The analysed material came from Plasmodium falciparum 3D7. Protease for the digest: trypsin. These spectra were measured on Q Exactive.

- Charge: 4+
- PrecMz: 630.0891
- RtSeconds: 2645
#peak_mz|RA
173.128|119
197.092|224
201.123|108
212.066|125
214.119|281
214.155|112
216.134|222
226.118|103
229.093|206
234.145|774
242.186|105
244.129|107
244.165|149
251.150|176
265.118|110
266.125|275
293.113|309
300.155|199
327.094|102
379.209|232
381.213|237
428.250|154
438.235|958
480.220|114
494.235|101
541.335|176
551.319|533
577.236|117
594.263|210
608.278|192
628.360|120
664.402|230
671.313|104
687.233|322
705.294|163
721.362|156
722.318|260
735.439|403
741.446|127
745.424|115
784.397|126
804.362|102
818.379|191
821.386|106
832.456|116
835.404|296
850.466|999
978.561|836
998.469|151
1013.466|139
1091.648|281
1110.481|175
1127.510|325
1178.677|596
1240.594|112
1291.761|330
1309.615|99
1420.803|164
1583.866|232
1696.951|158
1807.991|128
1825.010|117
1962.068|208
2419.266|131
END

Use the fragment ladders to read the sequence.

Precursor m/z = 630.0891, charge = 4+, neutral mass = 2516.327 Da.

y-ion series, C-terminus onward, starting at 19.018 (water plus a proton):
y2 234.145: +215.127 = possibly K + S (order not shown)
y3 381.213: +147.068 = F
y4 438.235: +57.022 = G
y5 551.319: +113.084 = L/I
y6 664.402: +113.083 = L/I
y7 735.439: +71.037 = A
y8 850.466: +115.027 = D
y9 978.561: +128.095 = K
y10 1091.648: +113.087 = L/I
y11 1178.677: +87.029 = S
y12 1291.761: +113.084 = L/I
y13 1420.803: +129.042 = E
y14 1583.866: +163.063 = Y
y15 1696.951: +113.085 = L/I
y16 1825.010: +128.059 = Q
y17 1962.068: +137.058 = H
The last y ion falls 555.27 short of MH+, which corresponds to a gap that this step does not resolve

b series from the N-terminal end, starting value H+ (1.007):
b2 214.119: +213.112 = possibly G + R, or N + V (order not shown)
b ion 821.386: +607.267 = a gap that this step does not resolve

The complement of y 1962.068 lies 342.15 from b 214.119: a gap that this step does not resolve

Putting the steps together: (213.112 Da)(342.15 Da)HQLYELSLKDALLGF(215.127 Da). This is not a full sequence. I and L are not distinguished.

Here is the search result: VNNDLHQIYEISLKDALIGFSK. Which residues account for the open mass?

VN accounts for the 213.112 gap (calc. 213.111).
NDL accounts for the 342.15 gap (calc. 342.154).
SK accounts for the 215.127 gap (calc. 215.127).
The peptide's calculated mass is 2516.327 Da.

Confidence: 0.99
Labelled peaks:
234.145,y2
381.213,y3
438.235,y4
551.319,y5
664.402,y6
735.439,y7
850.466,y8
978.561,y9
1091.648,y10
1178.677,y11
1291.761,y12
1420.803,y13
1583.866,y14
1696.951,y15
1825.010,y16
1962.068,y17
214.119,b2
821.386,b7
216.134,y2-H2O
832.456,y8-H2O
1807.991,y16-NH3
197.092,b2-NH3
804.362,b7-NH3
173.128,int(IS-CO)
201.123,int(IS)
229.093,int(NN)
242.186,int(LK)
244.129,int(KD)
251.150,int(LH)
265.118,int(YE-CO)
266.125,int(HQ)
293.113,int(YE)
300.155,int(DAL)
379.209,int(LHQ)
428.250,int(LKDA)
480.220,int(NDLH)
494.235,int(DLHQ)